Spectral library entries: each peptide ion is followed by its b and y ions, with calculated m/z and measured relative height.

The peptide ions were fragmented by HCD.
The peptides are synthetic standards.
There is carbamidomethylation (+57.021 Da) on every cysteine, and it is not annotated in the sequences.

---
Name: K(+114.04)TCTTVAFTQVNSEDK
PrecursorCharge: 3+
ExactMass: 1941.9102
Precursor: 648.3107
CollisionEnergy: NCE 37
mz: [147.113, 262.140, 344.193, 391.182, 478.214, 504.223, 562.774, 592.257, 605.271, 691.326, 706.319, 805.387, 819.384, 841.396, 876.424, 920.432, 1023.493, 1067.500, 1138.537, 1252.599]
abundance: [38, 52, 15, 14, 61, 12, 5, 88, 11, 100, 57, 42, 36, 5, 43, 58, 5, 22, 14, 4]
label: ["y1", "y2", "b2", "y3", "y4", "b3", "b9 2+", "y5", "b4", "y6", "b5", "b6", "y7", "b14 2+", "b7", "y8", "b8", "y9", "y10", "b10"]

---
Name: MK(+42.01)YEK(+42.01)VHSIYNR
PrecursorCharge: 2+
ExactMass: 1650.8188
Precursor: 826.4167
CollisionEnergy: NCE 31
mz: [175.119, 302.153, 452.225, 465.217, 529.791, 565.309, 652.341, 675.844, 760.896, 764.365, 789.400, 888.469, 1000.492, 1058.574, 1087.524, 1187.617, 1350.680]
abundance: [14, 64, 26, 17, 5, 7, 59, 32, 31, 9, 100, 39, 9, 39, 6, 38, 91]
label: ["y1", "b2", "y3", "b3", "y8 2+", "y4", "y5", "y10 2+", "y11 2+", "b5", "y6", "y7", "b7", "y8", "b8", "y9", "y10"]

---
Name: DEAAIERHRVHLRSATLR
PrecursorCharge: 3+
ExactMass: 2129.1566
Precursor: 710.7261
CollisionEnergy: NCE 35
mz: [175.119, 245.077, 288.203, 316.114, 387.151, 408.756, 460.288, 477.286, 526.820, 539.773, 547.320, 604.870, 657.837, 673.400, 785.379, 978.530]
abundance: [100, 40, 4, 28, 17, 5, 5, 4, 7, 8, 12, 3, 4, 22, 8, 5]
label: ["y1", "b2", "y2", "b3", "b4", "y7 2+", "y4", "y8 2+", "y9 2+", "b9 2+", "y5", "y10 2+", "b11 2+", "y11 2+", "b7", "b17 2+"]

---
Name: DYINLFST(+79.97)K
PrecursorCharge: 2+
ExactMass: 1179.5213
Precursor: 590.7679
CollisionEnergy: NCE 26
mz: [147.113, 279.098, 392.182, 415.159, 451.723, 506.225, 562.227, 619.309, 675.311, 789.354, 902.438]
abundance: [14, 79, 16, 11, 12, 10, 35, 10, 27, 100, 92]
label: ["y1", "b2", "b3", "y3", "y7 2+", "b4", "y4", "b5", "y5", "y6", "y7"]

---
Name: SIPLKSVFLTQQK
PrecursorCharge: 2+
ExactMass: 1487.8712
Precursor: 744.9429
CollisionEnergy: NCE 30
mz: [147.113, 201.123, 275.171, 298.176, 403.230, 504.278, 539.816, 596.358, 617.362, 626.387, 644.885, 764.430, 863.499, 950.531, 1078.625, 1191.710, 1288.762]
abundance: [4, 6, 5, 4, 4, 9, 18, 5, 6, 2, 100, 16, 9, 37, 20, 6, 17]
label: ["y1", "b2", "y2", "b3", "y3", "y4", "y9 2+", "y10 2+", "y5", "b6", "y11 2+", "y6", "y7", "y8", "y9", "y10", "y11"]

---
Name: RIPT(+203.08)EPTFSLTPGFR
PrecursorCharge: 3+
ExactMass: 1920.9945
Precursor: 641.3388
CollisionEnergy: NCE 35
mz: [175.119, 270.192, 476.262, 577.309, 690.393, 777.425, 924.494, 1122.594]
abundance: [74, 51, 100, 76, 42, 82, 16, 88]
label: ["y1", "b2", "y4", "y5", "y6", "y7", "y8", "y10"]

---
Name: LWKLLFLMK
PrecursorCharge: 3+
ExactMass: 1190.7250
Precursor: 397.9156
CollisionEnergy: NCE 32
mz: [147.113, 278.153, 300.171, 391.237, 428.266, 446.788, 538.306, 541.350, 651.390, 654.434, 764.474, 801.502, 892.569]
abundance: [86, 100, 19, 47, 20, 12, 51, 30, 39, 6, 80, 8, 24]
label: ["y1", "y2", "b2", "y3", "b3", "y7 2+", "y4", "b4", "y5", "b5", "y6", "b6", "y7"]

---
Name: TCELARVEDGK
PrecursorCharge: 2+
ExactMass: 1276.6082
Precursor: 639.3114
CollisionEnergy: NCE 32
mz: [147.113, 204.134, 262.086, 319.161, 391.128, 444.251, 448.204, 504.212, 547.272, 566.259, 588.788, 703.373, 731.350, 774.410, 830.419, 887.495, 959.461, 1016.537, 1074.488, 1131.510, 1176.568]
abundance: [25, 100, 45, 25, 27, 3, 6, 4, 7, 3, 34, 13, 10, 28, 6, 38, 24, 62, 87, 17, 3]
label: ["y1", "y2", "b2", "y3", "b3", "y8 2+", "y4", "b4", "y5", "b10 2+", "y10 2+", "y6", "b6", "y7", "b7", "y8", "b8", "y9", "b9", "b10", "y10"]

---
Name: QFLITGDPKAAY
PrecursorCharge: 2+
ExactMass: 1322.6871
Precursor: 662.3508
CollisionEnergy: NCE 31
mz: [182.081, 253.118, 276.134, 324.155, 389.218, 452.250, 502.302, 549.303, 571.814, 664.330, 721.352, 775.398, 822.399, 935.483, 1048.567, 1142.620, 1195.636]
abundance: [28, 7, 63, 2, 70, 5, 5, 100, 2, 3, 12, 2, 33, 17, 13, 1, 1]
label: ["y1", "y2", "b2", "y3", "b3", "y4", "b4", "y5", "b11 2+", "y6", "y7", "b7", "y8", "y9", "y10", "b11", "y11"]

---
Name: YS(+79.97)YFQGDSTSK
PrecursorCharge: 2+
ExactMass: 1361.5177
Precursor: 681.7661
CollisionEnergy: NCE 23
mz: [147.113, 234.145, 331.069, 335.193, 422.225, 494.132, 537.251, 594.273, 641.201, 722.332, 769.259, 869.400, 941.308, 1032.463, 1199.462]
abundance: [5, 10, 24, 8, 25, 8, 6, 100, 10, 63, 7, 85, 7, 34, 13]
label: ["y1", "y2", "b2", "y3", "y4", "b3", "y5", "y6", "b4", "y7", "b5", "y8", "b7", "y9", "y10"]

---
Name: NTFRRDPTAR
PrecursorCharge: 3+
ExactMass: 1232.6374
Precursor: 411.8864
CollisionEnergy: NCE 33
mz: [175.119, 246.156, 338.188, 347.204, 358.196, 395.701, 444.257, 559.283]
abundance: [24, 8, 13, 9, 3, 93, 100, 4]
label: ["y1", "y2", "b5 2+", "y3", "y6 2+", "b6 2+", "y4", "y5"]

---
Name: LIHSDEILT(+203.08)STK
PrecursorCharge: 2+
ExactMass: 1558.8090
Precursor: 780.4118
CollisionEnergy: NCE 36
mz: [147.113, 248.160, 335.193, 364.234, 566.293, 695.336, 808.420, 921.504, 994.530]
abundance: [12, 23, 21, 64, 58, 100, 42, 39, 16]
label: ["y1", "y2", "y3", "b3", "b5", "b6", "b7", "b8", "y7"]

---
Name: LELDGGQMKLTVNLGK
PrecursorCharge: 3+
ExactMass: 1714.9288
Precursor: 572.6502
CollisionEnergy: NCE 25
mz: [204.134, 243.134, 356.218, 623.353, 631.377, 680.866, 737.408, 744.461, 801.930]
abundance: [1, 28, 2, 11, 2, 23, 100, 2, 23]
label: ["y2", "b2", "b3", "y12 2+", "y6", "y13 2+", "y14 2+", "y7", "y15 2+"]